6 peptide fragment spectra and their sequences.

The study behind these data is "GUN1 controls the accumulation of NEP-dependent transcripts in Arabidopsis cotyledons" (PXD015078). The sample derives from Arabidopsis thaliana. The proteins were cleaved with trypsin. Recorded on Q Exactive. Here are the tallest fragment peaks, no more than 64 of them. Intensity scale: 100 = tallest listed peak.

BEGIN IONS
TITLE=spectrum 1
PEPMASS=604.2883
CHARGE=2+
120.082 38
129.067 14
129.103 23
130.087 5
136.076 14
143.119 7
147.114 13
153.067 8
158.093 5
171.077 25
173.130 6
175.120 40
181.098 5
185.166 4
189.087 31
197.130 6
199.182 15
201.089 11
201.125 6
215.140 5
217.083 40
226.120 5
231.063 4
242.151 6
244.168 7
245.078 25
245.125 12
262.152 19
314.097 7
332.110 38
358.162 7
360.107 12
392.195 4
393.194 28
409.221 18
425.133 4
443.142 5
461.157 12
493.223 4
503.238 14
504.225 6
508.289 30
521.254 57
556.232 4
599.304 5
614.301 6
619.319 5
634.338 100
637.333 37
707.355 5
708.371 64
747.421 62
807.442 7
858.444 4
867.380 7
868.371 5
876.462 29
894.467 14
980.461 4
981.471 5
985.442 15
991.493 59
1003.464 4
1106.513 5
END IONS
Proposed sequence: TDDELLQMSR
P(correct): 0.99
Bond coverage: 9 of 9; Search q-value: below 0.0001
Fragment ions:
175.120,y1
262.152,y2
393.194,y3
521.254,y4
634.338,y5
747.421,y6
876.462,y7
991.493,y8
1106.513,y9
217.083,b2
332.110,b3
461.157,b4
158.093,y1-17
245.125,y2-17
503.238,y4-18
504.225,y4-17
314.097,b3-18
443.142,b4-18
556.232,b5-18
189.087,a2
231.063,internal DD
242.151,internal LQ
245.078,internal DE
358.162,internal DEL
360.107,internal DDE

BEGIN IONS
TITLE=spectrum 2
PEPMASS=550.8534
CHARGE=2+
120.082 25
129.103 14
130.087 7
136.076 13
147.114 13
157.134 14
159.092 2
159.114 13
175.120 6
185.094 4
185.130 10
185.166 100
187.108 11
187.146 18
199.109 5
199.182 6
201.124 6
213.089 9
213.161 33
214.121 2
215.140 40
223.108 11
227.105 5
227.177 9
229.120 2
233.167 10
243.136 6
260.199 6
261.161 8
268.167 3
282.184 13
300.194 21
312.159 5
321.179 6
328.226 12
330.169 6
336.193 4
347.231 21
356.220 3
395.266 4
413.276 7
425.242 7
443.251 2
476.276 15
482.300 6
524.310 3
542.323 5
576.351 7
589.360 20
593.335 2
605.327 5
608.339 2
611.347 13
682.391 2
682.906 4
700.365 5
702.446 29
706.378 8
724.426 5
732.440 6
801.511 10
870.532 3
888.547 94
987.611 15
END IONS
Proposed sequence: IVSVLLESIK
P(correct): 0.99
Bond coverage: 9 of 9; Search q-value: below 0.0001
Fragment ions:
147.114,y1
260.199,y2
347.231,y3
476.276,y4
589.360,y5
702.446,y6
801.511,y7
888.547,y8
987.611,y9
213.161,b2
300.194,b3
129.103,y1-18
130.087,y1-17
870.532,y8-18
282.184,b3-18
185.166,a2
159.114,internal VS-28
187.108,internal VS
199.182,internal LL-28
201.124,internal SI
215.140,internal LE-28
227.177,internal LL
243.136,internal LE
312.159,internal LES-18
330.169,internal LES
356.220,internal LLE
413.276,internal SVLL
443.251,internal LLES

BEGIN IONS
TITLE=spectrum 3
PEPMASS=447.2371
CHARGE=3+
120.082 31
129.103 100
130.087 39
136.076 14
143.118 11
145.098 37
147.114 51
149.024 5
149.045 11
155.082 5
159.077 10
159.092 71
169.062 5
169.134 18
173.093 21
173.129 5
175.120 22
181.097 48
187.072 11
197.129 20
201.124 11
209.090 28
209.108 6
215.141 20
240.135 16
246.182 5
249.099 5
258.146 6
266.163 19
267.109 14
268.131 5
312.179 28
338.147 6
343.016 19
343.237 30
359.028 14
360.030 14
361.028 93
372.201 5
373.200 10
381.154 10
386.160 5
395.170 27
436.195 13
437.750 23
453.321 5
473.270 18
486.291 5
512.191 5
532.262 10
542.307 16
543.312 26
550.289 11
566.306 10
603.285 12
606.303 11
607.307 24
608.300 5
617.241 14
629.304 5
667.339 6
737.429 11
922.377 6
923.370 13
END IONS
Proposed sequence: [-17.0265]-QPWAHEHKPVK
P(correct): 0.99
Bond coverage: 7 of 10; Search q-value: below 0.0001; From protein: NADP-dependent malic enzyme 2 (NADP-ME2, Q9LYG3)
Fragment ions:
147.114,y1
246.182,y2
343.237,y3
737.429,y6
437.750,y7^2+
473.270,y8^2+
566.306,y9^2+
209.090,b2
395.170,b3
129.103,y1-18
130.087,y1-17
453.321,y4-18
181.097,a2
338.147,internal AHE
532.262,internal HEHK
159.092,imm. W

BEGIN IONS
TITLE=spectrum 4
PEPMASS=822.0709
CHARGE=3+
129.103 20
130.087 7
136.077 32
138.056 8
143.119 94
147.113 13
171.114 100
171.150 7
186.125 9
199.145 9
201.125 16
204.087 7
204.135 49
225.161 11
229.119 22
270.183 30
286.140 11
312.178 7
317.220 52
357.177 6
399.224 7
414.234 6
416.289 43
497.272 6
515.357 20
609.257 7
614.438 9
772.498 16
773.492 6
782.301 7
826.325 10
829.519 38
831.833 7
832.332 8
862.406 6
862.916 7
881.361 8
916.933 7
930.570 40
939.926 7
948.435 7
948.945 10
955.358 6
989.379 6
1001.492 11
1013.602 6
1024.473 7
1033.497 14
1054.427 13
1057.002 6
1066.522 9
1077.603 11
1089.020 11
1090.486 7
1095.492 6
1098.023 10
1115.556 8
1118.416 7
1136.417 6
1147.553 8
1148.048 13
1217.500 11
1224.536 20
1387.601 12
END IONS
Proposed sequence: AVVEGLGDHGC[+57.0215]EYM[+15.9949]TGGTVVVLGK
P(correct): 0.99
Bond coverage: 16 of 23; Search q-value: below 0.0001
Fragment ions:
147.113,y1
204.135,y2
317.220,y3
416.289,y4
515.357,y5
772.498,y8
829.519,y9
930.570,y10
1077.603,y11
862.406,y16^2+
948.435,y18^2+
1033.497,y20^2+
1098.023,y21^2+
1147.553,y22^2+
171.114,b2
270.183,b3
399.224,b4
1095.492,b11
1224.536,b12
1387.601,b13
129.103,y1-18
130.087,y1-17
186.125,y2-18
1013.602,y11-64
939.926,y18-17^2+
1001.492,y20-64^2+
1089.020,y21-18^2+
1115.556,y22-64^2+
143.119,a2
171.150,internal VV-28
199.145,internal VV
201.125,internal TV
229.119,internal VE
286.140,internal VEG
357.177,internal EGLG
136.077,imm. Y
948.945,y18^2+ isotope
1148.048,y22^2+ isotope

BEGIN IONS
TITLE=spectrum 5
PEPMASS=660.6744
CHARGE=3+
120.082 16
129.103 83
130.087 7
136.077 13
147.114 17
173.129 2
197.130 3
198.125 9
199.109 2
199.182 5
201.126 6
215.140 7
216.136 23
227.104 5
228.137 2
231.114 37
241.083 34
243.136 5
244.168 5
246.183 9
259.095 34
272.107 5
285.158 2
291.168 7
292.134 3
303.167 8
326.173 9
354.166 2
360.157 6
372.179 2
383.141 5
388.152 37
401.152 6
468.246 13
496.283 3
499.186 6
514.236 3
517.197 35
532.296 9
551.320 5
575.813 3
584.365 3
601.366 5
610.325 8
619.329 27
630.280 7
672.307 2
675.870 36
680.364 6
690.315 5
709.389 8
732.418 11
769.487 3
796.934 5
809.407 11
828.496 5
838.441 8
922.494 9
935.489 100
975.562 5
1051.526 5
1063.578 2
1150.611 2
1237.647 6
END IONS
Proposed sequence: [-17.0265]-QFEEILSSKPEVNSYVK
P(correct): 0.98
Bond coverage: 13 of 16; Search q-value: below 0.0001
Fragment ions:
147.114,y1
246.183,y2
496.283,y4
610.325,y5
709.389,y6
838.441,y7
935.489,y8
468.246,y8^2+
1063.578,y9
532.296,y9^2+
1150.611,y10
575.813,y10^2+
1237.647,y11
619.329,y11^2+
675.870,y12^2+
732.418,y13^2+
796.934,y14^2+
388.152,b3
517.197,b4
630.280,b5
129.103,y1-18
130.087,y1-17
499.186,b4-18
231.114,a2
360.157,a3
173.129,internal LS-28
198.125,internal SK-18
199.109,internal PE-28
201.126,internal LS
215.140,internal EI-28
216.136,internal SK
227.104,internal PE
241.083,internal EE-18
243.136,internal EI
259.095,internal EE
285.158,internal SSK-18
303.167,internal SSK
326.173,internal PEV
354.166,internal EEI-18
372.179,internal EEI
690.315,internal PEVNSY
120.082,imm. F
136.077,imm. Y

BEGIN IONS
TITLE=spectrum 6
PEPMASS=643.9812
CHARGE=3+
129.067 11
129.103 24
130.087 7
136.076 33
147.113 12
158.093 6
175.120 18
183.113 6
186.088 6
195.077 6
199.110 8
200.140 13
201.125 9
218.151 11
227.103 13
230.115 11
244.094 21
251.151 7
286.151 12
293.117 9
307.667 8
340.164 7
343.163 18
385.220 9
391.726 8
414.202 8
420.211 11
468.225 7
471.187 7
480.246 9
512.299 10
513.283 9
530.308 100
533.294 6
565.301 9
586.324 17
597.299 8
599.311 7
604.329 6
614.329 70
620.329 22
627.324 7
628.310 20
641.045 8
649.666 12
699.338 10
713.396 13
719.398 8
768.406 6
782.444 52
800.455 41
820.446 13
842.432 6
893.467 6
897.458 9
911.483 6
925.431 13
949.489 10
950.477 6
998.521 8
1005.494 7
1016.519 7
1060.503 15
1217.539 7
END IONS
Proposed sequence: TQDKPEPEYEVPNQQK
P(correct): 0.90
Bond coverage: 7 of 15; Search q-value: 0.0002
Fragment ions:
147.113,y1
614.329,y5
307.667,y5^2+
713.396,y6
842.432,y7
1005.494,y8
230.115,b2
699.338,b6
925.431,b8
1217.539,b10
129.103,y1-18
130.087,y1-17
385.220,y3-18
597.299,y5-17
340.164,internal PNQ
468.225,internal PNQQ
136.076,imm. Y